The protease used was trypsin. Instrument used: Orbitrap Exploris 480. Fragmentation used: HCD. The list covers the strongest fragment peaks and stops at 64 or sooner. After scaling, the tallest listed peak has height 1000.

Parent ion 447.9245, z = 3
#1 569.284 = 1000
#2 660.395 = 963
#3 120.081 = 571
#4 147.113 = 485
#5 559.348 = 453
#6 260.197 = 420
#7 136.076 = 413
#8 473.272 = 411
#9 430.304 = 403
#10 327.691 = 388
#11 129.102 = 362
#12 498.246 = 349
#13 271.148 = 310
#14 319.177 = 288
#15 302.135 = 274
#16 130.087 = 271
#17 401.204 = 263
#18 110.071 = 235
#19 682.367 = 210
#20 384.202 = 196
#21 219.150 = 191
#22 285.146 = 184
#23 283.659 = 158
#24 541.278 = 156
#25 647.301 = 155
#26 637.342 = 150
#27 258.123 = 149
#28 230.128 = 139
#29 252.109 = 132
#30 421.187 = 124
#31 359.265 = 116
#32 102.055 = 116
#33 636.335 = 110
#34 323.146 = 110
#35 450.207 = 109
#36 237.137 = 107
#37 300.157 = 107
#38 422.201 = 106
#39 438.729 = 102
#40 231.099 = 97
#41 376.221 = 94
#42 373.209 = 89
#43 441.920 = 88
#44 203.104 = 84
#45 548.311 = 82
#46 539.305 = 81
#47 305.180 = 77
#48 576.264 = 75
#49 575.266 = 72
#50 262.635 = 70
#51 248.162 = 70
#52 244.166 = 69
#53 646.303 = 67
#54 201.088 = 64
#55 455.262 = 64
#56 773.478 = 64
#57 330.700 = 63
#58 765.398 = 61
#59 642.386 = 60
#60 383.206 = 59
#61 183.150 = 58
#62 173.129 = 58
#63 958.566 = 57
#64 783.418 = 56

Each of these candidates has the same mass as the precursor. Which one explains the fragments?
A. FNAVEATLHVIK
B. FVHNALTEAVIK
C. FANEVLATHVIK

Option: B; peptide: FVHNALTEAVIK.

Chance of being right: 0.99
Annotated peaks: 102.055 imm(E), 110.071 imm(H), 120.081 imm(F), 129.102 y1-H2O, 130.087 y1-NH3, 147.113 y1, 201.088 internal EA, 203.104 internal TE-CO, 219.150 a2, 231.099 internal TE, 237.137 internal VH, 252.109 internal HN, 260.197 y2, 285.146 b5++, 300.157 internal EAV, 302.135 internal TEA, 323.146 internal HNA, 330.700 y6++, 359.265 y3, 383.206 b7-H2O++, 384.202 b3, 401.204 internal TEAV, 430.304 y4, 441.920 precursor-H2O+++, 498.246 b4, 539.305 y10-H2O++, 548.311 y10++, 559.348 y5, 569.284 b5, 642.386 y6-H2O, 660.395 y6, 682.367 b6, 765.398 b7-H2O, 773.478 y7, 783.418 b7, 958.566 y9